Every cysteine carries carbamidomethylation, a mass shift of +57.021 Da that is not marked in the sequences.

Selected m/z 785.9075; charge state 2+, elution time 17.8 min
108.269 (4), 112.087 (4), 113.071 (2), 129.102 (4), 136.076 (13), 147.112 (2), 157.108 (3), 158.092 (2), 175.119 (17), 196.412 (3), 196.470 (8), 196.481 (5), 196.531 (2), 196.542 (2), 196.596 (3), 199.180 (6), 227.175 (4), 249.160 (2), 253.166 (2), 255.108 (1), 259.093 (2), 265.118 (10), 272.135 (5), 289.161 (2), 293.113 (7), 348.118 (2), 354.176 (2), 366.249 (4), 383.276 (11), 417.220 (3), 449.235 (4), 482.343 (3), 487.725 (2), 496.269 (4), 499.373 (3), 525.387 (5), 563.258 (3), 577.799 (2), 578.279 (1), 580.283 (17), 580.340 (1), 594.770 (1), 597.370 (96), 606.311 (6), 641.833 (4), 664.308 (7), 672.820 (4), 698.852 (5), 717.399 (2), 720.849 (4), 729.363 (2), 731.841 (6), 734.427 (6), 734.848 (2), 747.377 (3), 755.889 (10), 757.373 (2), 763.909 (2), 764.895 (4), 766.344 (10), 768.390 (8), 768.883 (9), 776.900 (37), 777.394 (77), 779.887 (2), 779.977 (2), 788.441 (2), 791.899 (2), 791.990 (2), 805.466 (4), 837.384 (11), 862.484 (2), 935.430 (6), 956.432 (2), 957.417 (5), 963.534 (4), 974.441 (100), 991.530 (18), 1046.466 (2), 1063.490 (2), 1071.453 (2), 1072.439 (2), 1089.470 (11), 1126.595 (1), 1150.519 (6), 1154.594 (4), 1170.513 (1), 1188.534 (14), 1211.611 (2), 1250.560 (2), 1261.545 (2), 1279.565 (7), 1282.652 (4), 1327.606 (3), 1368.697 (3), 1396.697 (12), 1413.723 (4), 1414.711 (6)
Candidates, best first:
- IIRVDHAGEYGANR: secure
Formula: C67H107N23O21
Calculated mass: 1569.8012 Da
Share of listed intensity explained: 80%
Species: Homo sapiens
Neutral mass: 1569.800 Da
Stretches of unproven order: none
Matched peaks:
- 112.087: immonium R-NH3
- 136.076: immonium Y
- 157.108: y1-H2O
- 158.092: y1-NH3
- 175.119: y1
- 199.180: a2
- 227.175: b2
- 265.118: int EY-CO
- 272.135: y2-NH3
- 289.161: y2
- 293.113: int EY
- 366.249: b3-NH3
- 383.276: b3
- 417.220: y4
- 482.343: b4
- 487.725: y9^2+
- 496.269: b9^2+
- 563.258: y5-NH3
- 577.799: b10^2+
- 580.283: y5
- 580.340: b5-NH3
- 594.770: y11^2+
- 597.370: b5
- 606.311: b11^2+
- 641.833: b12^2+
- 664.308: y12-NH3^2+
- 672.820: y12^2+
- 698.852: b13^2+
- 717.399: b6-NH3
- 720.849: y13-NH3^2+
- 729.363: y13^2+
- 734.427: b6
- 766.344: y7
- 776.900: precursor-H2O^2+
- 777.394: precursor-NH3^2+
- 788.441: b7-NH3
- 805.466: b7
- 837.384: y8
- 862.484: b8
- 956.432: y9-H2O
- 957.417: y9-NH3
- 963.534: a9
- 974.441: y9
- 991.530: b9
- 1071.453: y10-H2O
- 1072.439: y10-NH3
- 1089.470: y10
- 1126.595: a10
- 1154.594: b10
- 1188.534: y11
- 1211.611: b11
- 1282.652: b12
- 1327.606: y12-NH3
- 1368.697: a13
- 1396.697: b13

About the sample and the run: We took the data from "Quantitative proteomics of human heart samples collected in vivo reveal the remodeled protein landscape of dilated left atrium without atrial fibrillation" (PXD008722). The analysed material came from Homo sapiens. The sample: material: right atrium biopsy; clinical group: mitral valve regurgitation; fraction: 4. Enzyme used for proteolysis: trypsin. Mass spectrometer: Q Exactive. Fragmentation method: HCD.